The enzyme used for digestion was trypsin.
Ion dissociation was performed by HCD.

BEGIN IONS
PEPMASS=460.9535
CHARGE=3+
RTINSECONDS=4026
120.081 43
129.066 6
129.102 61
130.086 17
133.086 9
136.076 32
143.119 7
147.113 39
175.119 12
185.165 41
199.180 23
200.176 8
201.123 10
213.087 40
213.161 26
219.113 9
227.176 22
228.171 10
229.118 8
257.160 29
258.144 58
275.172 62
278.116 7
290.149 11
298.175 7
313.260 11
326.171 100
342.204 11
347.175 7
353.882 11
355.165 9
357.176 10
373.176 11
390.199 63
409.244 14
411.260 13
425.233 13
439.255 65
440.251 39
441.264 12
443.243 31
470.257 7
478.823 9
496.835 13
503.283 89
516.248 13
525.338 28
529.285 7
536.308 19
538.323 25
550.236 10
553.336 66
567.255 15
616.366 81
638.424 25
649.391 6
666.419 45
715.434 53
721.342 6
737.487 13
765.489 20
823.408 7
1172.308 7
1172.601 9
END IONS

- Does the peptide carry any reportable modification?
  Modifications to report: none.

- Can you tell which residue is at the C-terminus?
  Lysine [K].

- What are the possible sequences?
  KVPDILVIIDQK (0.99)

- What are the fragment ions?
  129.102 is y1-H2O+ | 130.086 is y1-NH3+ | 147.113 is y1+ | 185.165 is internal LV-CO | 199.180 is internal IL-CO | 200.176 is a2+ | 201.123 is internal DI-CO | 213.087 is internal PD | 213.161 is internal LV | 227.176 is internal IL | 228.171 is b2+ | 229.118 is internal DI | 257.160 is y2-H2O+ | 258.144 is y2-NH3+ | 275.172 is y2+ | 326.171 is internal PDI | 342.204 is internal DIL | 357.176 is internal IDQ | 373.176 is y3-NH3+ | 390.199 is y3+ | 439.255 is internal PDIL | 440.251 is b4+ | 503.283 is y4+ | 525.338 is a5+ | 536.308 is b5-NH3+ | 538.323 is internal PDILV | 553.336 is b5+ | 616.366 is y5+ | 638.424 is a6+ | 649.391 is b6-NH3+ | 666.419 is b6+ | 715.434 is y6+ | 765.489 is b7+

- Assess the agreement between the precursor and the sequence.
  The mass error is -0.1 ppm, as the calculated m/z is 460.9535.